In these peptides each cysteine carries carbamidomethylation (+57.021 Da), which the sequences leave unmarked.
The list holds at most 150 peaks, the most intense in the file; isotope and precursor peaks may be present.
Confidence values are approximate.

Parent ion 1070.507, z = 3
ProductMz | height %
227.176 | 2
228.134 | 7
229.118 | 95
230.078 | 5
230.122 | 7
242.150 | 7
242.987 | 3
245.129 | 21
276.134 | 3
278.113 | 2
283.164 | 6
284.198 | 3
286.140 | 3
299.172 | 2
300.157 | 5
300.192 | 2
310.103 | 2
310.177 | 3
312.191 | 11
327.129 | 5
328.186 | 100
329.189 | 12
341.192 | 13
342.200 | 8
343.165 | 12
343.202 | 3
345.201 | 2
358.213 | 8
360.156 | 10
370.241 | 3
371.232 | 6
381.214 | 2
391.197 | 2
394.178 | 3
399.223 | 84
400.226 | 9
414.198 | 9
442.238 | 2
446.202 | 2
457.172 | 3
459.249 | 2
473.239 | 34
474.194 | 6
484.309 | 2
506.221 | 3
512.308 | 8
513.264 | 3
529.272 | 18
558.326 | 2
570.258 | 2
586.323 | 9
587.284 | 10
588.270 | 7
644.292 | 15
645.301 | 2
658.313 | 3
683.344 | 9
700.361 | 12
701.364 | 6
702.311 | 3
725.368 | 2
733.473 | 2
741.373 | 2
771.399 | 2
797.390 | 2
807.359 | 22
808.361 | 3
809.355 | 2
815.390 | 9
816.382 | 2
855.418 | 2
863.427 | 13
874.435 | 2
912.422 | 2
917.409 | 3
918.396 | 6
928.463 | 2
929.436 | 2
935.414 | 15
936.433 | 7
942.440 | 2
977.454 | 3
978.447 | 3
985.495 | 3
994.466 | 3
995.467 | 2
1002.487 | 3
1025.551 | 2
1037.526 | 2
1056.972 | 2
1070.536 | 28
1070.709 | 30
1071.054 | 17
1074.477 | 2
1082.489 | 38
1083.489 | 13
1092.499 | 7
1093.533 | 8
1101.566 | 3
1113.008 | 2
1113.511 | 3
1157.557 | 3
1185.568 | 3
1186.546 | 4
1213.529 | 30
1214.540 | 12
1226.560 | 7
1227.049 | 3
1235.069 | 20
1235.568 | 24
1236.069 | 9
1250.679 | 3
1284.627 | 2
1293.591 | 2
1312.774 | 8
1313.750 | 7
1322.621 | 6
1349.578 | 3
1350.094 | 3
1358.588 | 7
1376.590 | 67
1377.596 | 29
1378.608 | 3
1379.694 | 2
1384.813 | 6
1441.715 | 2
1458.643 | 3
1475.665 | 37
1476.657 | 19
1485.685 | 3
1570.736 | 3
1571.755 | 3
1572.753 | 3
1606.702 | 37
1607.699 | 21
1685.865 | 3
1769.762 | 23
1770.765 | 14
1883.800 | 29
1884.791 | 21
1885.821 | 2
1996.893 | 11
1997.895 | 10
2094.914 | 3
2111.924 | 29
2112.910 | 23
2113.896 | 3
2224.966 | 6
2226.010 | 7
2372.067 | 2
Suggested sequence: DIVAINDPFIDLNYMVYMFQYDSTHGK - 99%
PTMs: none; Theoretical neutral mass: 3208.4886 Da; Species: Homo sapiens; Neutral mass: 3208.499 Da
Identified fragments:
328.19  b3
229.12  b2
399.22  b4
1376.59  y11
1082.49  y9
1606.70  y13
1475.67  y12
473.24  internal DPFI
1213.53  y10
2111.92  y17
1377.60  y11 isotope
1883.80  y15
1235.57  y20++ isotope
2112.91  y17 isotope
1769.76  y14
807.36  y7
1607.70  y13 isotope
245.13  internal PF
1884.79  y15 isotope
1235.07  y20++
1476.66  y12 isotope
529.27  y5
644.29  y6
935.41  y8
1770.77  y14 isotope
1083.49  y9 isotope
341.19  y3
1214.54  y10 isotope
329.19  b3 isotope
700.36  internal PFIDLN
1996.89  y16
1997.90  y16 isotope
360.16  internal DPF
400.23  b4 isotope
414.20  internal AIND
586.32  internal PFIDL
1236.07  y20++ 2nd isotope
358.21  internal PFI
342.20  internal IDL
512.31  b5
228.13  internal IN
1226.56  y20-NH3++
1358.59  y11-H2O
230.12  b2 isotope
918.40  y8-NH3
701.36  internal PFIDLN isotope
474.19  internal NDPF
2224.97  y18
327.13  internal NDP
230.08  internal ND
1186.55  y19++
276.13  internal FQ
985.50  b9
284.20  internal IVA
917.41  y8-H2O
2094.91  y17-NH3
506.22  internal DLNY
808.36  y7 isotope
343.20  internal IDL isotope
1113.51  y18++ isotope
1458.64  y12-NH3
394.18  internal YMV
1349.58  y22++
994.47  y25+++
310.18  b3-H2O
1378.61  y11 2nd isotope
484.31  a5
2372.07  y19
741.37  b7
442.24  y4
300.19  a3
278.11  internal NY
381.21  b4-H2O
299.17  internal AIN
391.20  internal LNY
1113.01  y18++
645.30  y6 isotope

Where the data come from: Sampled organism(s): Homo sapiens. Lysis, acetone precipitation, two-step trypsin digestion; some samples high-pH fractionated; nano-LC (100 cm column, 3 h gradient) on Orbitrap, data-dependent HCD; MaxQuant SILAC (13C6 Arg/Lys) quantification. Sample conditions: strain: HCA2-hTert; material: primary fibroblasts; genotype: ATG7 knockout; treatment: heavy SILAC labeling (13C6 Arg, 13C6 Lys); time: 6 days of labeling; medium: SILAC MEM with 15% dialyzed FBS; setting: confluent quiescent culture. Fragmentation by HCD.